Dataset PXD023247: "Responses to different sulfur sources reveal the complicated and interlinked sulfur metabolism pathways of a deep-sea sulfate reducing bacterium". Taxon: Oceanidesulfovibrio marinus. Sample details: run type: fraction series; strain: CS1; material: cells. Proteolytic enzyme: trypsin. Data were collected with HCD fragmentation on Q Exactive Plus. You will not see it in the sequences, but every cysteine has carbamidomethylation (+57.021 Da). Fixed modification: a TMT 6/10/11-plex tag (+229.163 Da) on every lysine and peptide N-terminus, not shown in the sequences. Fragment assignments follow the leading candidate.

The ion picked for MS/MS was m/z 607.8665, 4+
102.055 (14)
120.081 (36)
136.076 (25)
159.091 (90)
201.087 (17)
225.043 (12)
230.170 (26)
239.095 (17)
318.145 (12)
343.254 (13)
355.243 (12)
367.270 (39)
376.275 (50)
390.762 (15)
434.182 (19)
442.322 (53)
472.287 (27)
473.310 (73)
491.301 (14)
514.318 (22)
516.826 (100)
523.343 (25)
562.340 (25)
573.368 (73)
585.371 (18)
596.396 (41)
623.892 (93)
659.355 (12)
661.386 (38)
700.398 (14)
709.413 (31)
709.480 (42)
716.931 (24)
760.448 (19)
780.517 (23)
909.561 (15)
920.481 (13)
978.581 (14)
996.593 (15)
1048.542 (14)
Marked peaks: 376.275 [y1 +K], 367.270 [y2 2+ +K], 473.310 [y4 2+ +PD], 516.826 [y5 2+ +S], 573.368 [y6 2+ +I], 623.892 [y7 2+ +T], 716.931 [y8 2+ +W], 760.448 [y9 2+ +S], 343.254 [b1 +L], 442.322 [b2 +V], 596.396 [b4 +PG], 709.480 [b5 +L], 780.517 [b6 +A], 909.561 [b7 +E], 996.593 [b8 +S], 978.581 [b8-H2O], 201.087 [int. AE], 102.055 [imm. E], 159.091 [imm. W], 230.170 [whole tag]
Call: LVPGLAESWTISPDKK, probability 99%
Molecular formula: C104[13C]12H189N22[15N]3O30 | Calculated monoisotopic mass: 2427.4346 Da | Precursor mass error: +1.0 ppm | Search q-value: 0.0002 | Neutral mass: 2427.437 Da